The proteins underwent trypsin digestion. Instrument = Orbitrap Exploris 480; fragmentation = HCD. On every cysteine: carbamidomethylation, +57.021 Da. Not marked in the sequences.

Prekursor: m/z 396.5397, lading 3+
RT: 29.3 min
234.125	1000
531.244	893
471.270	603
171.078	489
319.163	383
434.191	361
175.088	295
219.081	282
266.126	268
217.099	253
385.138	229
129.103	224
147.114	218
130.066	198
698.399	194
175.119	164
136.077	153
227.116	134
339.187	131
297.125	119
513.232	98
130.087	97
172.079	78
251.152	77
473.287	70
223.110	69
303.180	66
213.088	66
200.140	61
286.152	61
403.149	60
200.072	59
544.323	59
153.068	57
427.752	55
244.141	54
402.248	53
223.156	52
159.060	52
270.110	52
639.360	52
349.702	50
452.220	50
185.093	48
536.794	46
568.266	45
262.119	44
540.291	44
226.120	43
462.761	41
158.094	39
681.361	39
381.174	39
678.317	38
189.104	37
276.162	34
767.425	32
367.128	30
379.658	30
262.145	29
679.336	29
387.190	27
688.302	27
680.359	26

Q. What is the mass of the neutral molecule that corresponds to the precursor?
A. 1186.597 Da. Working: subtract the proton mass 1.00728 from the m/z, then multiply by 3.

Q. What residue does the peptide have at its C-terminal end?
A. Arginine (R)

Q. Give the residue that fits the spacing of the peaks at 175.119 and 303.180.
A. Subtraction gives 128.061, which matches the residue mass of glutamine (Q) (128.059).

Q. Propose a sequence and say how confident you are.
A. DMSRPQAVQR
How sure: secure

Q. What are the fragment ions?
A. 158.094 y1-NH3, 175.119 y1, 219.081 a2, 286.152 y2-NH3, 303.180 y2, 349.702 y6^2, 402.248 y3, 427.752 y7^2, 462.761 y8-NH3^2, 471.270 y8^2, 473.287 y4, 536.794 y9^2, 681.361 y6-NH3, 698.399 y6

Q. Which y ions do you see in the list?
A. y1, y2, y3, y4, y6, y7, y8 and y9.

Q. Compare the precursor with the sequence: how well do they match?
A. Calc. m/z 396.5365, error +8.1 ppm.

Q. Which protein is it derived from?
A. 40S ribosomal protein S26 (RpS26, Q5UAL7), residues 105 to 114.